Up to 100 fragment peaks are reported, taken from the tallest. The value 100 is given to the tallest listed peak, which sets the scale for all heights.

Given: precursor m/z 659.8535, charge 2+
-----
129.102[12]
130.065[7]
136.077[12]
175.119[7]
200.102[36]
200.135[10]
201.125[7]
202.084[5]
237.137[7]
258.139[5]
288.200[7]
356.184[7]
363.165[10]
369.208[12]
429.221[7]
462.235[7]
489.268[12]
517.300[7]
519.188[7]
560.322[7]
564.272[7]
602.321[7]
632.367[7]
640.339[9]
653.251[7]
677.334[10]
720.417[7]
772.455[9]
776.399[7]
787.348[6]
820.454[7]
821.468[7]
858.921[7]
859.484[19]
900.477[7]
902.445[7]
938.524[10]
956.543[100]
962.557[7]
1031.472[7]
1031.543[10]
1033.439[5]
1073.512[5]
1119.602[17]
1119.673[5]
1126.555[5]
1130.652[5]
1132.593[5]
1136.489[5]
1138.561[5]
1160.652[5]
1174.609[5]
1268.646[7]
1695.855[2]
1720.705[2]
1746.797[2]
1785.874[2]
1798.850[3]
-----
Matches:
* AQYPSLGIGDVAK - probable
PTMs: none; Chemical formula: C59H95N15O19; Precursor error: -0.3 ppm; Backbone bonds with an ion: 5 of 12; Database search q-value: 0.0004; Observed mass: 1317.692 Da; Order taken from the database: A1-Q2, L6-I8, G9-K13
Peak identities: 129.102 -> y1-H2O | 136.077 -> Imm-Y | 200.102 -> b2 | 201.125 -> y2-NH3 | 363.165 -> b3 | 489.268 -> y5 | 772.455 -> y8 | 859.484 -> y9 | 938.524 -> y10-H2O | 956.543 -> y10 | 1119.602 -> y11

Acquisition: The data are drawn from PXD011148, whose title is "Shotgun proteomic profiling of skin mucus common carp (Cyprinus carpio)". Sample organism: Cyprinus carpio. Sample conditions: material: skin mucus; treatment: Ichthyophthirius multifiliis exposure by cohabitation; time: 9 days post-exposure; group: exposed 9 days. The proteins were cleaved with trypsin. MS used: TripleTOF 5600.